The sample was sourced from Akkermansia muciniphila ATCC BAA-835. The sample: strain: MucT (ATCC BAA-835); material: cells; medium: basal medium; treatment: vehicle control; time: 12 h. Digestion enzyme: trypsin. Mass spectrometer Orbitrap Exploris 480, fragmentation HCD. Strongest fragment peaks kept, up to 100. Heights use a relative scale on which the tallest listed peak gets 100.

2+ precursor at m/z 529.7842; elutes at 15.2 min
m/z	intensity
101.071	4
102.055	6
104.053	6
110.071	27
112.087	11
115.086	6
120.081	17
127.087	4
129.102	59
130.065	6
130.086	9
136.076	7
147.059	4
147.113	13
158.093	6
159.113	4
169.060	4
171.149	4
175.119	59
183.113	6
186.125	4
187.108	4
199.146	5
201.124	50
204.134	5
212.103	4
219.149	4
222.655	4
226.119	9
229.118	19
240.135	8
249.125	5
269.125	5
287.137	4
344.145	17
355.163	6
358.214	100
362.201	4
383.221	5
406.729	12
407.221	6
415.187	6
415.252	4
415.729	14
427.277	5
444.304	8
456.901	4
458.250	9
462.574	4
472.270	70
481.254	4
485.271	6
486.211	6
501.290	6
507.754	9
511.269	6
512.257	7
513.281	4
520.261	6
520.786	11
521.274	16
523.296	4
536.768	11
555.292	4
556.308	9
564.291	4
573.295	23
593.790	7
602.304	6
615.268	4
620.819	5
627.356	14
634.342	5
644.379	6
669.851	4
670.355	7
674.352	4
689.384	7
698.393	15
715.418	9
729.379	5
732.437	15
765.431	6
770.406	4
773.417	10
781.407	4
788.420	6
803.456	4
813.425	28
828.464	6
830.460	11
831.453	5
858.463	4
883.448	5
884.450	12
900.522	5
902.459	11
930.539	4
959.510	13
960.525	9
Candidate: DLDAAEIRR
ID confidence: 99%
Mods: none | Monoisotopic mass: 1057.5516 Da | Precursor error: +2.1 ppm | Share of listed intensity explained: 49% | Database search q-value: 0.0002 | From protein: Isoleucine--tRNA ligase (ileS, B2UM84) | Position in protein: 118-126 | Protein's organism: Akkermansia muciniphila | Precursor neutral mass: 1057.554 Da
Assignments:
mz,ion
175.119,y1
444.304,y3
644.379,y5
715.418,y6
358.214,y6^2+
830.460,y7
415.729,y7^2+
472.270,y8^2+
229.118,b2
344.145,b3
415.187,b4
486.211,b5
615.268,b6
884.450,b8
158.093,y1-NH3
427.277,y3-NH3
627.356,y5-NH3
698.393,y6-NH3
813.425,y7-NH3
406.729,y7-H2O^2+
407.221,y7-NH3^2+
201.124,a2
520.786,prec-H2O^2+
521.274,prec-NH3^2+
102.055,imm. E
112.087,imm. R-NH3